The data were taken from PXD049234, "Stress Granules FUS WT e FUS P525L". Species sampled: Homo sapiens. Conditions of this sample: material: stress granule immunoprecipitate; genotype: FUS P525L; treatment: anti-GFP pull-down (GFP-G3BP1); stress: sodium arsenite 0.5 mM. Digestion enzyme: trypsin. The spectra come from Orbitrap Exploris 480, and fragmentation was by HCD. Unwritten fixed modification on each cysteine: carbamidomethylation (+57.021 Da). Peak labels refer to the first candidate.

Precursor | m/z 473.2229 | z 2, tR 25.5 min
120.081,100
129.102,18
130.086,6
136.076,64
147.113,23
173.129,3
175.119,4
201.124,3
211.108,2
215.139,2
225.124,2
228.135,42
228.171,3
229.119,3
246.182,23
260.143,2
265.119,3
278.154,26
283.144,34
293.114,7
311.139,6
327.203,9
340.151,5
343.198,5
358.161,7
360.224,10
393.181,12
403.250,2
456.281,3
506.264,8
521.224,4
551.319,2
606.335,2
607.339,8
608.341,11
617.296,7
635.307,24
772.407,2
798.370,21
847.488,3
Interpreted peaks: y1 +K (147.113); y2 +M (278.154); y3 +D (393.181); y4 +I (506.264); y5 +E (635.307); y6 +Y (798.370); b2 +FY (311.139); y1-H2O (129.102); y1-NH3 (130.086); y2-H2O (260.143); y5-H2O (617.296); a2 (283.144); internal ID-CO (201.124); internal ID (229.119); internal YE-CO (265.119); internal YE (293.114); internal EID-H2O (340.151); internal EID (358.161); internal YEID (521.224); imm. F (120.081); imm. Y (136.076)
Hits:
1. FYEIDMK (secure, 99%)
Modifications: none
Calculated monoisotopic mass: 944.4314 Da
Precursor error: -0.1 ppm
Explained intensity: 73%
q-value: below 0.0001
Protein match: Citron Rho-interacting kinase (CIT, O14578)
Species: Homo sapiens
Precursor neutral mass: 944.431 Da
Residues whose order the peaks leave open: none